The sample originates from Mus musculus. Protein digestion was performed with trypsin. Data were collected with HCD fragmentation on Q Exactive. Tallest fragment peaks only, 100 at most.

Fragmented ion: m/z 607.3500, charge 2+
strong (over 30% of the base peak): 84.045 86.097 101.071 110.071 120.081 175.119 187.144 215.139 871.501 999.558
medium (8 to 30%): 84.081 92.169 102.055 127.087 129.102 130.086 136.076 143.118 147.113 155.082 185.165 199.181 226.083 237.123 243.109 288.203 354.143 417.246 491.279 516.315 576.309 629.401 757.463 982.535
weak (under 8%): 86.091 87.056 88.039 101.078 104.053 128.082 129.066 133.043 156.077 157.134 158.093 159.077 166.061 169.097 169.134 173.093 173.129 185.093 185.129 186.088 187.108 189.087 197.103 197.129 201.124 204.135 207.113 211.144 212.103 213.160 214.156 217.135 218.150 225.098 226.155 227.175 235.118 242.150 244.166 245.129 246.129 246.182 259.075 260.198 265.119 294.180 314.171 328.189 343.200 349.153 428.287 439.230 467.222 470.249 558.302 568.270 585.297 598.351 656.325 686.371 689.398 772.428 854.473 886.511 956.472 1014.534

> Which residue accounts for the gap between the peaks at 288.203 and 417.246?
The interval measures 129.043 and matches glutamate (E), residue mass 129.043.

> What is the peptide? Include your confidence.
TLQNQLVELR - confident, 99%

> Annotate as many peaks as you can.
y1 (175.119), y2 (288.203), y3 (417.246), y4 (516.315), y5 (629.401), y6 (757.463), y7 (871.501), y8 (999.558), b2 (215.139), b3 (343.200), b5 (585.297), y1-NH3 (158.093), y7-NH3 (854.473), y8-NH3 (982.535), y8-H2O^2 (491.279), b2-H2O (197.129), b4-H2O (439.230), b5-NH3 (568.270), a2 (187.144), precursor-H2O^2 (598.351), internal-LV-CO (185.165), internal-LV (213.160), internal-LQ-CO (214.156), internal-LQ (242.150), internal-QN (243.109), immonium E-H2O (84.045), immonium L/I (86.097), immonium N (87.056), immonium Q (101.071), immonium E (102.055)

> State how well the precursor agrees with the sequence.
The expected m/z is 607.3486, making the error +2.3 ppm.

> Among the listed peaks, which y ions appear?
y1, y2, y3, y4, y5, y6, y7 and y8.